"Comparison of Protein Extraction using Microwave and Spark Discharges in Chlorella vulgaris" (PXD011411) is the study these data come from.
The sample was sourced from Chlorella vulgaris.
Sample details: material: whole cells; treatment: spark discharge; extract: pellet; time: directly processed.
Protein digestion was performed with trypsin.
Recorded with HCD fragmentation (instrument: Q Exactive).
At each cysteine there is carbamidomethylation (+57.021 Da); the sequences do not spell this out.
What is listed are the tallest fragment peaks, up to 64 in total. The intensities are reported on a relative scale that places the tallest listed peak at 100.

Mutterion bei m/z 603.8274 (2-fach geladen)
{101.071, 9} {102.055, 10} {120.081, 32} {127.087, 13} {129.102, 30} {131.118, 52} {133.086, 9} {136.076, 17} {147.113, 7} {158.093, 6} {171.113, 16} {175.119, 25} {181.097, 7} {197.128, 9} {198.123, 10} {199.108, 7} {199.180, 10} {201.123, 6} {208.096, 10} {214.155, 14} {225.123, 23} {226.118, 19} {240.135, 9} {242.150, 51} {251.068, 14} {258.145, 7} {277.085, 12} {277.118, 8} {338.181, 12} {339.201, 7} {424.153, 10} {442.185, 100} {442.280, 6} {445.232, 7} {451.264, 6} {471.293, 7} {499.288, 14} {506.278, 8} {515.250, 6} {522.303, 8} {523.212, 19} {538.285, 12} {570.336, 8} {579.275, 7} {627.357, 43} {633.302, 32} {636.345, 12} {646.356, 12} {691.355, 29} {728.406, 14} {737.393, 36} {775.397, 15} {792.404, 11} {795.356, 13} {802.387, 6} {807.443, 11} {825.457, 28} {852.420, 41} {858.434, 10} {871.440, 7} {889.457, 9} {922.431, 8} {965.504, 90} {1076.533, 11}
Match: LQLDTNAIYR, confident, 99%
Modifications: none; Chemical formula: C53H87N15O17; Calculated monoisotopic mass: 1205.6404 Da; Precursor error: -0.2 ppm; Matched intensity: 34%; Bond coverage: 8 of 9; From protein: Patatin (D9Q98_003964, A0A9D4TR06); Species: Chlorella vulgaris; Observed mass: 1205.640 Da
Interpreted peaks: 101.071 is immonium Q, 136.076 is immonium Y, 158.093 is y1-NH3, 175.119 is y1, 214.155 is a2, 225.123 is b2-NH3, 242.150 is b2, 338.181 is y2, 451.264 is y3, 522.303 is y4, 538.285 is y9-H2O++, 636.345 is y5, 737.393 is y6, 852.420 is y7, 965.504 is y8, 1076.533 is y9-NH3
Likely interfering peptide: KEQIFEM[+15.9949]PTGGAAIM[+15.9949]R/3 at m/z 604.30, with 258.145 is b2, 499.288 is b4, 506.278 is y4, 646.356 is b5, 691.355 is y7, 775.397 is b6, 792.404 is y8, 889.457 is y9, 922.431 is b7